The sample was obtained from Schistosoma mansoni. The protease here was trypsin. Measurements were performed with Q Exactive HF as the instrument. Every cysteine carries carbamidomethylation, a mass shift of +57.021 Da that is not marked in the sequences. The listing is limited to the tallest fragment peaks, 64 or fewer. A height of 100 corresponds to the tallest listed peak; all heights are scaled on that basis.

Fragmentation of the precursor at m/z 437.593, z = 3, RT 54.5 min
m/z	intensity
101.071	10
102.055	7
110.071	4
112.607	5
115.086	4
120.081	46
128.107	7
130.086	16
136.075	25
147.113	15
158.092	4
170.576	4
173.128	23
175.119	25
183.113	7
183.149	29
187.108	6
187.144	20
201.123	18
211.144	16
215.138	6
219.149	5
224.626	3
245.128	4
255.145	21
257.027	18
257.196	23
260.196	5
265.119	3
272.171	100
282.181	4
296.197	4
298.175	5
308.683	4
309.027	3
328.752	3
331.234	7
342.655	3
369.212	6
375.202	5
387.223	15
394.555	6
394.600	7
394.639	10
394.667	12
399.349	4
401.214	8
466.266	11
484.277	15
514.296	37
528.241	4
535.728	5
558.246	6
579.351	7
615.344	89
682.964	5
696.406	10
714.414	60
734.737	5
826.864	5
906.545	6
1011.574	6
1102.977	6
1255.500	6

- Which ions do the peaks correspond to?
  102.055  immonium E
158.092  y1-NH3+
173.128  a2+
175.119  y1+
183.113  b2-H2O+
183.149  internal PI-CO
187.108  internal VS
187.144  internal TL-CO
201.123  b2+
211.144  internal PI
215.138  internal TL
255.145  y2-NH3+
272.171  y2+
282.181  b3-H2O+
298.175  internal SPI
369.212  b4-H2O+
387.223  b4+
401.214  y3+
466.266  b5-H2O+
484.277  b5+
514.296  y4+
579.351  b6-H2O+
615.344  y5+
696.406  y6-H2O+
714.414  y6+
906.545  y8-H2O+
1011.574  y9+

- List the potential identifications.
  VTVSPIVTLEPR
Estimated confidence: confident

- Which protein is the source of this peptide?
  Putative ankyrin 2,3/unc44 (A0A3Q0KP19), residues 1261 to 1272; it is shared, with other genes numbering 1.

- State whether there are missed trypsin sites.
  It has none.